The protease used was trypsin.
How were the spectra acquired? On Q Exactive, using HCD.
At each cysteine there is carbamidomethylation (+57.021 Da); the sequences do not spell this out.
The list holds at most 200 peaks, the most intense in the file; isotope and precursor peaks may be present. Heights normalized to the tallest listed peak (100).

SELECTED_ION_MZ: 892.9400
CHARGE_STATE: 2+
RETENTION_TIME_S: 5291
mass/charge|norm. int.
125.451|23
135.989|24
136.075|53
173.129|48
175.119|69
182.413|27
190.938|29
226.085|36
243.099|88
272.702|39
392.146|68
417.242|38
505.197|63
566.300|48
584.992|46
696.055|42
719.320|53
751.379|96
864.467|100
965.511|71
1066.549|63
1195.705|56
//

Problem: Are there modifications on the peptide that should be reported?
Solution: Affirmative: acetylation on the N-terminus.

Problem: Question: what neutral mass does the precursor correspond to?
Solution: From (m/z − 1.00728) × 2 we get 1783.865 Da.

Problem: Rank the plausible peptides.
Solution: [Acetyl]-AEFDLTTTLGQYLDR (confidence 99%)

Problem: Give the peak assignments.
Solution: 136.08: Y immonium, 175.12: y(1), 243.10: b(2), 392.15: internal EFD, 505.20: b(4), 566.30: y(4), 719.32: b(6), 751.38: y(6), 864.47: y(7), 965.51: y(8), 1066.55: y(9)

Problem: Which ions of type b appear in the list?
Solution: b2, b4 and b6.

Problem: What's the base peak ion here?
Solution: What appears at m/z 864.467 is y(7), namely the last 7 residues (LGQYLDR), charge 1+.